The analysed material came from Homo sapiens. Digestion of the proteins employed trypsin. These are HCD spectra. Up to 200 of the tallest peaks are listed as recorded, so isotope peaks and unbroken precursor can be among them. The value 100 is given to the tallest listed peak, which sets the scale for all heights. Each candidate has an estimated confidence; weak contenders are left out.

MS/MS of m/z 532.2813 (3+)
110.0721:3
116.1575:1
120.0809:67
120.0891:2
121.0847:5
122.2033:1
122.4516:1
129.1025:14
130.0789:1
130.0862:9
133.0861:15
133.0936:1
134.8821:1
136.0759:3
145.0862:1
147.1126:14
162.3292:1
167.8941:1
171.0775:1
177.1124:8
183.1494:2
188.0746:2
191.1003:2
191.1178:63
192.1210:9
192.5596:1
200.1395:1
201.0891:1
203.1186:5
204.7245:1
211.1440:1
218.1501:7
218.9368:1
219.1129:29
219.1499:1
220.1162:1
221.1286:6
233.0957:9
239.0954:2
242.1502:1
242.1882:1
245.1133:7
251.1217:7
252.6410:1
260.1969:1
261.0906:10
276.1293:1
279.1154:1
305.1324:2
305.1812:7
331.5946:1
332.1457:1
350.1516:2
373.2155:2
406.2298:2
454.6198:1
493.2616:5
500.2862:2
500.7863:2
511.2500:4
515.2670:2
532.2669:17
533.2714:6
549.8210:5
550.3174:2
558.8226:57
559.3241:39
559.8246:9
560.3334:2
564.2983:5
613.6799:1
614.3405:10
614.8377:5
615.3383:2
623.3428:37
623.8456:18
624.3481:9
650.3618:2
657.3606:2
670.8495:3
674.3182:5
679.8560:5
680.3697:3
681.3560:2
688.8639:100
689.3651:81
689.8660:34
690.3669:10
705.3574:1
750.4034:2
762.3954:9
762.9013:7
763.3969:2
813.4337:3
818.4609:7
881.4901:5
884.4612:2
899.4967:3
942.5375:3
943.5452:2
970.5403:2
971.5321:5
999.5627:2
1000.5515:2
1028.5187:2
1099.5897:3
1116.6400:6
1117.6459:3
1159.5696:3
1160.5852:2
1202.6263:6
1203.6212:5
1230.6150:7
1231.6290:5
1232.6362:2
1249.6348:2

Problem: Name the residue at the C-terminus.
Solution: Lysine [K].

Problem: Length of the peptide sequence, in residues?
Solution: A total of 15 residues.

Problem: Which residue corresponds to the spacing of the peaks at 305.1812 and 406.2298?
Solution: For a gap of 101.0486, the match is threonine (T), with residue mass 101.0477.

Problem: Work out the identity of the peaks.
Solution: F immonium at 120.0809 | F immonium isotope at 121.0847 | y1-H2O+ at 129.1025 | y1-NH3+ at 130.0862 | y1+ at 147.1126 | int. PL-CO at 183.1494 | a2+ at 191.1178 | a2+ isotope at 192.1210 | y2-H2O+ at 200.1395 | int. PL at 211.1440 | y2+ at 218.1501 | b2+ at 219.1129 | b2+ isotope at 220.1162 | int. ME-CO at 233.0957 | int. FM-CO at 251.1217 | int. ME at 261.0906 | int. FM at 279.1154 | y3+ at 305.1812 | b3-H2O+ at 332.1457 | b3+ at 350.1516 | y4+ at 406.2298 | y5+ at 493.2616 | y11-H2O++ at 549.8210 | y11-H2O++ isotope at 550.3174 | y11++ at 558.8226 | y11++ isotope at 559.3241 | y11++ 2nd isotope at 559.8246 | y6+ at 564.2983 | y12-H2O++ at 614.3405 | y12-H2O++ isotope at 614.8377 | y12-H2O++ 2nd isotope at 615.3383 | y12++ at 623.3428 | y12++ isotope at 623.8456 | y12++ 2nd isotope at 624.3481 | y13-H2O++ at 679.8560 | y13++ at 688.8639 | y13++ isotope at 689.3651 | y13++ 2nd isotope at 689.8660 | y13++ 3rd isotope at 690.3669 | y8+ at 750.4034 | y14++ at 762.3954 | y14++ isotope at 762.9013 | y14++ 2nd isotope at 763.3969 | y11+ at 1116.6400 | y11+ isotope at 1117.6459

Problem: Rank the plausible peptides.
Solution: {"AFMEPLRSVASTSAK": "very strong"}

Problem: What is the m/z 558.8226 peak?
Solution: Peak m/z 558.8226 -> y11++: the last 11 residues (PLRSVASTSAK), charge 2+.

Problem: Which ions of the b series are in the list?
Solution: b2 and b3.

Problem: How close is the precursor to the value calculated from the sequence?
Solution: Error in ppm: +2.3 (calculated m/z 532.2801).

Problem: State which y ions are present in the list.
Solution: y1, y2, y3, y4, y5, y6, y8, y11, y12, y13 and y14.